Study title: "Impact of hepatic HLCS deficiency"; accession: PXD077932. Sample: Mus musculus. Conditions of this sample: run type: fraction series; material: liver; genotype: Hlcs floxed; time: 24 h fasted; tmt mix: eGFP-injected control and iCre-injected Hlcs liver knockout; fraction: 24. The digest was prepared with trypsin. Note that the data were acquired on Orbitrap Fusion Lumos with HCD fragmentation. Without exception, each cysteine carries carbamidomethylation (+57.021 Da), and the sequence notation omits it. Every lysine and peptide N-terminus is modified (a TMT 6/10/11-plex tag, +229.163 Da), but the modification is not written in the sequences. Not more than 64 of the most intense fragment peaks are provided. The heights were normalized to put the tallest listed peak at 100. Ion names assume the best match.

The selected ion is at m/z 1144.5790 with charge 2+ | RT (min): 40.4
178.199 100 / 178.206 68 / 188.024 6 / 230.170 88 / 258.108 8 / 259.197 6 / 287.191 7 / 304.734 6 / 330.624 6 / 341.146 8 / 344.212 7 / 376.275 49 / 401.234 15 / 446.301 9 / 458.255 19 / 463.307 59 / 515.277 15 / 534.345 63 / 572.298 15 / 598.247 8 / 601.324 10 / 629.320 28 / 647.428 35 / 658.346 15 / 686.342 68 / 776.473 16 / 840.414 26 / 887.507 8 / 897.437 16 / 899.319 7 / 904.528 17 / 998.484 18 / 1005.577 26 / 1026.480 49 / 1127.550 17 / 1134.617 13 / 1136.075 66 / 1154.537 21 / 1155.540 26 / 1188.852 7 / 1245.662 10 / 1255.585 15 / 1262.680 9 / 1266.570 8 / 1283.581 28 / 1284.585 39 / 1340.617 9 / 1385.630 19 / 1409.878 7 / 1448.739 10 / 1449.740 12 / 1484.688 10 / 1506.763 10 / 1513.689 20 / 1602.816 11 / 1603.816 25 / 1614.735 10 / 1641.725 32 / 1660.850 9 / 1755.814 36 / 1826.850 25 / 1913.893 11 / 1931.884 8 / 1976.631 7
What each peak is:
- intact tag, 230.17
- internal-EQ, 258.11
- a1, 259.20
- b1, 287.19
- internal-PGGE, 341.15
- b2, 344.21
- y1, 376.28
- b3, 401.23
- b4, 458.26
- y2, 463.31
- b5, 515.28
- y3, 534.35
- b6, 572.30
- internal-PGGEQE, 598.25
- a7, 601.32
- b7, 629.32
- y4, 647.43
- a8, 658.35
- b8, 686.34
- y5, 776.47
- b10, 840.41
- y6-NH3, 887.51
- b11, 897.44
- y6, 904.53
- a12, 998.48
- y7, 1005.58
- b12, 1026.48
- y8, 1134.62
- p-NH3^2, 1136.08
- b13, 1154.54
- b13 iso1, 1155.54
- y9-NH3, 1245.66
- a14, 1255.59
- y9, 1262.68
- b14, 1283.58
- b14 iso1, 1284.59
- y11, 1448.74
- y11 iso1, 1449.74
- y13, 1602.82
- b17, 1641.73
Candidate sequences:
#1 GGGGGGGGPGGEQETQELASK: 0.99
Elemental formula: C88[13C]8H156N26[15N]2O36 | Calculated mass: 2287.1446 Da | Explained intensity: 69% | Backbone bonds with an ion: 19 of 20 | Protein match: Transcriptional regulator protein Pur-beta (Purb, O35295) | Position in protein: 29-49 | Protein's organism: Mus musculus | Precursor neutral mass: 2287.143 Da | Order not shown by the fragments: P9-G10